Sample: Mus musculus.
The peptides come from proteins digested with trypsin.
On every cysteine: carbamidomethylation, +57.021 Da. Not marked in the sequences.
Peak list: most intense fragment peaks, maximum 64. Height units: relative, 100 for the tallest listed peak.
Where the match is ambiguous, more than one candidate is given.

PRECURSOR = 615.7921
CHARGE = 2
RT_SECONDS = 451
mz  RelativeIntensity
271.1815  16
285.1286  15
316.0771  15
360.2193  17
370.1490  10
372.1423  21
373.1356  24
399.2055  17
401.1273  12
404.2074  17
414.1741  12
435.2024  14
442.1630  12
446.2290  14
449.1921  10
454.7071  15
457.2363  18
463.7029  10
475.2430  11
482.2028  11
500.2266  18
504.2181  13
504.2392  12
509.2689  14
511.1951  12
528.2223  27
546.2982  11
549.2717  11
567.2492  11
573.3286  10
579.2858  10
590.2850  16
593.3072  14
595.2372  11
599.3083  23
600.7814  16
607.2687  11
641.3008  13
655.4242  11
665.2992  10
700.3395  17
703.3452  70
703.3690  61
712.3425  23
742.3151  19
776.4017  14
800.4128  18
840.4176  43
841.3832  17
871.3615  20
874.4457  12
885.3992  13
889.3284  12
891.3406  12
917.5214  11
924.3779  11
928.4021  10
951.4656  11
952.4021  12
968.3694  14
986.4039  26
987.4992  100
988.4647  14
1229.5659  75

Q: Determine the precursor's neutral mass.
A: 1229.570 Da, i.e. (m/z − 1.00728) × 2.

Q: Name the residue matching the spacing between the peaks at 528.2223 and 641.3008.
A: With a residue mass of 113.0841, leucine or isoleucine (L/I) matches the gap of 113.0785.

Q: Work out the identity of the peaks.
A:
m/z 360.2193: y3
m/z 370.1490: b6-17^2
m/z 457.2363: y4-18
m/z 475.2430: y4
m/z 500.2266: a4
m/z 511.1951: b4-17
m/z 528.2223: b4
m/z 549.2717: y9-18^2
m/z 590.2850: y5
m/z 607.2687: p-17^2
m/z 641.3008: b5
m/z 703.3690: y6
m/z 840.4176: y7
m/z 871.3615: b7
m/z 968.3694: b8-17
m/z 987.4992: y8

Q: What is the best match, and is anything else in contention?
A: DQFHLDDNVK
Certainty: 0.99